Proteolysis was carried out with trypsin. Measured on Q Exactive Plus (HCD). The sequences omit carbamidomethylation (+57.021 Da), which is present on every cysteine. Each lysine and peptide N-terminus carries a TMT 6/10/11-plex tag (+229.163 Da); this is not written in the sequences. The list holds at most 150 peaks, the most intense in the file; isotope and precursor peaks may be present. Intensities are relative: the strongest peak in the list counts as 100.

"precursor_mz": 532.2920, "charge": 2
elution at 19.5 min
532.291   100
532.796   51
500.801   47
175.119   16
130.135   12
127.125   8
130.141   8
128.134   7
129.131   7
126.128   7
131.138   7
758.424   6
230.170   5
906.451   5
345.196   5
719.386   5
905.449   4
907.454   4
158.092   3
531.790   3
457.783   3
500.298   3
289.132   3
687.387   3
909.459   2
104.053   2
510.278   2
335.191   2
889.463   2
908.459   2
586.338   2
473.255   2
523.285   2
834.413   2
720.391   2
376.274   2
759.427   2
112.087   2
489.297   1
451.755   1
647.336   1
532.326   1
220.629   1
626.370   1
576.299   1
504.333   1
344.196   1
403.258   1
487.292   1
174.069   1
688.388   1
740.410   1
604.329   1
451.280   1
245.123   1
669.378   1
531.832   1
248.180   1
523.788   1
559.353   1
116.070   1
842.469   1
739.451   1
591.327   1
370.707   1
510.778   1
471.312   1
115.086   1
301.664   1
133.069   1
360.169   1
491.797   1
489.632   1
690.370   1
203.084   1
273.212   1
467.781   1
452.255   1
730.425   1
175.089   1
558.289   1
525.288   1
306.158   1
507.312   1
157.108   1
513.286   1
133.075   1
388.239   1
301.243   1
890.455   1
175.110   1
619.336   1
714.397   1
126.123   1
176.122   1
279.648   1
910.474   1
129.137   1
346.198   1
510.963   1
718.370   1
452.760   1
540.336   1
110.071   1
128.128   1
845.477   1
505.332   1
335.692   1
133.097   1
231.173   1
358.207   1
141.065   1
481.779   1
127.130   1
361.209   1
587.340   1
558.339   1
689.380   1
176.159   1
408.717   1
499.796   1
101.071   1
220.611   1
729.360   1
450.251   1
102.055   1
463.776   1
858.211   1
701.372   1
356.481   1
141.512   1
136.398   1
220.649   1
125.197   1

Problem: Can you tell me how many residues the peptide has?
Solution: 7 residues.

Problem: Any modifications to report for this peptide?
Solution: No, none to report.

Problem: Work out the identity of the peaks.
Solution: y1 175.12, y2 306.16, y5 591.33, y6 719.39, b1 345.20, b2 473.26, b3 586.34, b4 687.39, b5 758.42, b6 889.46, y1-18 157.11, y1-17 158.09, y2-17 289.13, y3-17 360.17, y6-18 701.37, b4-18 669.38, b5-18 740.41, a3 558.34, a5 730.43, parent-18(2+) 523.29, parent(2+) 532.29, immonium Q 101.07, immonium M 104.05, immonium R-17 112.09, tag ion 230.17, tag reporter 126.12, tag reporter 126.13, tag reporter 127.13, tag reporter 127.13, tag reporter 128.13, tag reporter 128.13, tag reporter 129.13, tag reporter 129.14, tag reporter 130.14, tag reporter 130.14, tag reporter 131.14, y1 M+1 176.12, tag ion M+1 231.17, b1 M+1 346.20, parent-18(2+) M+1 523.79, parent(2+) M+1 532.80, b3 M+1 587.34, b4 M+1 688.39, y6 M+1 720.39, b5 M+1 759.43

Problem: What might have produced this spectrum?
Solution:
1. DQLTAMR 99%

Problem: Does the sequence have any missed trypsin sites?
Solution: None were missed.